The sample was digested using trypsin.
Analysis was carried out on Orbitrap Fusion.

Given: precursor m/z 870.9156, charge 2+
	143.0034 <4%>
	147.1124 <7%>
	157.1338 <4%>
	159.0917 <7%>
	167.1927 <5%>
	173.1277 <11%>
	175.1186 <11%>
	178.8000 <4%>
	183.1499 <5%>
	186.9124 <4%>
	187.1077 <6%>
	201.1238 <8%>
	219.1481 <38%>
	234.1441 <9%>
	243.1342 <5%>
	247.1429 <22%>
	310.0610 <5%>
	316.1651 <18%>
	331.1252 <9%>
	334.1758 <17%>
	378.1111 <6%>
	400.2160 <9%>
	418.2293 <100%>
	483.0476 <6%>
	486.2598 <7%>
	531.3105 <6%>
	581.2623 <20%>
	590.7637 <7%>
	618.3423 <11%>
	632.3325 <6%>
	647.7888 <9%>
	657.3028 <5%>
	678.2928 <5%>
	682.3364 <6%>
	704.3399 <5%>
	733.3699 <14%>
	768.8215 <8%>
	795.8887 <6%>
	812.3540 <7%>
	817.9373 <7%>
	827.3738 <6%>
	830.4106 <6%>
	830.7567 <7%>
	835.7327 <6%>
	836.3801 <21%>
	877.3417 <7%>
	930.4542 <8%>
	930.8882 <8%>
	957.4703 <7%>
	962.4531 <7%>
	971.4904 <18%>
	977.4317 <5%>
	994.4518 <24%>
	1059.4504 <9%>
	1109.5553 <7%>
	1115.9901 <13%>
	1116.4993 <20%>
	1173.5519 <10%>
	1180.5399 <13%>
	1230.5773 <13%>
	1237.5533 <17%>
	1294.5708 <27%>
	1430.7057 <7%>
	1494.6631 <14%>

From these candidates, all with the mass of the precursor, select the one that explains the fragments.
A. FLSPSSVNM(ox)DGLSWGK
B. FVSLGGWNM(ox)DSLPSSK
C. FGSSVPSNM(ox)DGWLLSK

Answer: B (FVSLGGWNM(ox)DSLPSSK). Count the b and y ions that match: 1 for A, 16 for B and 2 for C.

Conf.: secure, 99%
Identified fragments:
147.1124	y1
159.0917	W immonium
173.1277	int. SL-CO
187.1077	int. VS
201.1238	int. SL
219.1481	a2
234.1441	y2
247.1429	b2
316.1651	b3-H2O
334.1758	b3
400.2160	y4-H2O
418.2293	y4
531.3105	y5
590.7637	y10^2
618.3423	y6
647.7888	y12^2
704.3399	y13^2
733.3699	y7
930.4542	y9-CH4SO
977.4317	y9-NH3
994.4518	y9
1173.5519	y11-CH4SO
1180.5399	y10
1230.5773	y12-CH4SO
1237.5533	y11
1294.5708	y12
1494.6631	y14